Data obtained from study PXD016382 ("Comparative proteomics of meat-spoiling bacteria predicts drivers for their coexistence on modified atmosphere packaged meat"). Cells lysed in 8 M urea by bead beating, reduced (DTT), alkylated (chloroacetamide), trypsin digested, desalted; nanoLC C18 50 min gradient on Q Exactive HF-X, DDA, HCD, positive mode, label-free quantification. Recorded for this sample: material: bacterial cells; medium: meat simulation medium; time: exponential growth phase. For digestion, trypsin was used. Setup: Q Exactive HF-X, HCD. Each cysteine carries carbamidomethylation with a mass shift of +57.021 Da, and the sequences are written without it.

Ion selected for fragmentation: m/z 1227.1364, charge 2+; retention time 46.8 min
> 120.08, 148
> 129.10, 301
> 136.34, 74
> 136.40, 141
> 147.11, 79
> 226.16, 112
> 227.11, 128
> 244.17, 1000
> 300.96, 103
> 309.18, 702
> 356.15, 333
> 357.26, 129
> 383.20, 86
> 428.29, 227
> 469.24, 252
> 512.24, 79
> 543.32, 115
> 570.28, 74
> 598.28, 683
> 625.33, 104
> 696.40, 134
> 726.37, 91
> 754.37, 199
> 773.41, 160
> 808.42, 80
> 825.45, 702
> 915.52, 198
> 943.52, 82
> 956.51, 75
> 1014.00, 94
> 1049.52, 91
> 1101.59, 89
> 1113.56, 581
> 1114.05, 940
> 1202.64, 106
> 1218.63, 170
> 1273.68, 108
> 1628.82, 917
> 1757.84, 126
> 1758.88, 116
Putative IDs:
* VKPEELEPEEATSAAVTEDALPK (almost certain, 99%)
Molecular formula: C106H173N25O41; Calculated monoisotopic mass: 2452.2221 Da; Protein match: PTS system mannose-specific EIIAB component (RAK27_14615, A0AAW9JTM5); Position in protein: 128-150; Organism: Carnobacterium maltaromaticum; Order not fixed by the main ion series: V1-K2, P3-L6, P8-E10, S13-A14, A15-V16, T17-E18
Peak assignments: {"y1-18": 129.10, "y1": 147.11, "y2-18": 226.16, "internal-PE": 227.11, "y2": 244.17, "internal-PEE": 356.15, "y3": 357.26, "y4": 428.29, "internal-PEEL": 469.24, "y5": 543.32, "internal-PEELE": 598.28, "b6": 696.40, "y7": 773.41, "b7-17": 808.42, "b7": 825.45, "y9": 943.52, "y11": 1101.59, "y21^2": 1113.56, "y21^2 isotope": 1114.05, "y12": 1202.64, "parent-17^2": 1218.63, "y13": 1273.68, "y16": 1628.82}